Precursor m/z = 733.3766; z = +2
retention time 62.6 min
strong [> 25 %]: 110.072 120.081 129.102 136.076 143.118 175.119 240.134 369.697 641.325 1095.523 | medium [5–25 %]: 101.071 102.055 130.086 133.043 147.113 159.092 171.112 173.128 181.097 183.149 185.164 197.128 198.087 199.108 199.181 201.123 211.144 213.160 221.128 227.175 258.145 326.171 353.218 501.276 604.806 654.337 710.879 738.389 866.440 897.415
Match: AVGPSSTQLYM(cam)VR [about even, 40%]; GSLLDFLKSDEGGK [less likely, 20%]; none of these [about even, 40%]
Fragment assignments for the leading candidate: immonium Q at 101.071 | immonium Y at 136.076 | a2 at 143.118 | b2 at 171.112 | y1 at 175.119 | y5 at 738.389 | y6 at 866.440

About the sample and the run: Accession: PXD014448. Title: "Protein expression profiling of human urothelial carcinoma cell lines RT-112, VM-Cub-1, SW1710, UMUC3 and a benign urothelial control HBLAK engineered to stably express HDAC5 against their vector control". Organism(s): Homo sapiens. The sample: strain: UM-UC-3; material: cultured cells; genotype: HDAC5 overexpression (lentiviral); health: urothelial carcinoma; medium: DMEM GlutaMAX with 10% fetal calf serum. Digestion was done with trypsin. Peptides were fragmented with HCD and the spectra were recorded on Q Exactive.